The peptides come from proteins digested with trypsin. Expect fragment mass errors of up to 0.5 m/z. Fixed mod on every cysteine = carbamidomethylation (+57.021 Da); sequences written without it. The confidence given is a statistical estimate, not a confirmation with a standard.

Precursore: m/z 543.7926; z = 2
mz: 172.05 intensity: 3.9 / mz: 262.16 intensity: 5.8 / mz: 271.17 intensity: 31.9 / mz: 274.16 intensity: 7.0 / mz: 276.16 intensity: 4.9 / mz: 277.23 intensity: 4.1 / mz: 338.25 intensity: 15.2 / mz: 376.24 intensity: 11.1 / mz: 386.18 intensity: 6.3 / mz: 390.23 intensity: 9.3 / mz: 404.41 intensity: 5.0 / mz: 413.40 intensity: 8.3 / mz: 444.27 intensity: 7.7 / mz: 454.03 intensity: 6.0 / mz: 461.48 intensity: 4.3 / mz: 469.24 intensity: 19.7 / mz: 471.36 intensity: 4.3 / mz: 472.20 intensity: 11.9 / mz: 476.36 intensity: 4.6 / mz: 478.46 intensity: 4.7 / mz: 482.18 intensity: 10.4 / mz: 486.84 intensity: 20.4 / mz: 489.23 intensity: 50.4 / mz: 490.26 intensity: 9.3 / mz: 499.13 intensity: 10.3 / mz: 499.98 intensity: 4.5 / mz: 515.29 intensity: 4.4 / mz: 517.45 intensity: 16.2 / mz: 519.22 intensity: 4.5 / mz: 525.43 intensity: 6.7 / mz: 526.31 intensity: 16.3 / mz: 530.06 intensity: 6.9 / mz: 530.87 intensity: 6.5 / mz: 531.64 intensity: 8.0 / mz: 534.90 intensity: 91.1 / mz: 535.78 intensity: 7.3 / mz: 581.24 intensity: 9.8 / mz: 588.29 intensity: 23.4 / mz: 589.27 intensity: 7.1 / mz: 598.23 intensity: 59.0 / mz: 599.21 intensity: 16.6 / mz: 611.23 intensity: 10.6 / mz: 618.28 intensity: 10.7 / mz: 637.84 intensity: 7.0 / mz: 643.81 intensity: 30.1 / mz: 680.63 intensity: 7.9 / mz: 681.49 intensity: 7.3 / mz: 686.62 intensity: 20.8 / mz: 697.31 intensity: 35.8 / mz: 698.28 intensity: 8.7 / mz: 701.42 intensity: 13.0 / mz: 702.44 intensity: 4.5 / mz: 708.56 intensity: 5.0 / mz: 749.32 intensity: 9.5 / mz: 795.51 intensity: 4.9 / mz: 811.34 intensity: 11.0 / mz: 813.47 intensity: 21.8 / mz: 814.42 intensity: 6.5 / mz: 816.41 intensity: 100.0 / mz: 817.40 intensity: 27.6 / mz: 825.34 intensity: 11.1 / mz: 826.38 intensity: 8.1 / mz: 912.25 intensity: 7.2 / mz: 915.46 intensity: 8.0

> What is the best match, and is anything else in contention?
NGVDLVIDGGK - 99%

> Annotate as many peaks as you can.
- y4, 376.24
- y5, 489.23
- y6, 588.29
- y7, 701.42
- y8, 816.41
- y9, 915.46
- y10++, 486.84
- b2, 172.05
- b3, 271.17
- b4, 386.18
- b5, 499.13
- b6, 598.23
- y5-NH3, 472.20
- b5-NH3, 482.18
- b6-NH3, 581.24
- p-H2O++, 534.90
- y5 13C, 490.26
- b5 13C, 499.98
- y6 13C, 589.27
- b6 13C, 599.21
- y7 13C, 702.44
- y8 13C, 817.40

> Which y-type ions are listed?
y4, y5, y6, y7, y8, y9 and y10.

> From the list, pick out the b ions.
b2, b3, b4, b5 and b6.

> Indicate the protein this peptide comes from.
Ig-like domain-containing protein (A0A8W8NE56), residues 366 to 376; the same sequence is also encoded elsewhere (other genes: 4).

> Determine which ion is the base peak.
m/z 816.41 is labelled y8, which refers to the last 8 residues (DLVIDGGK), charge 1+.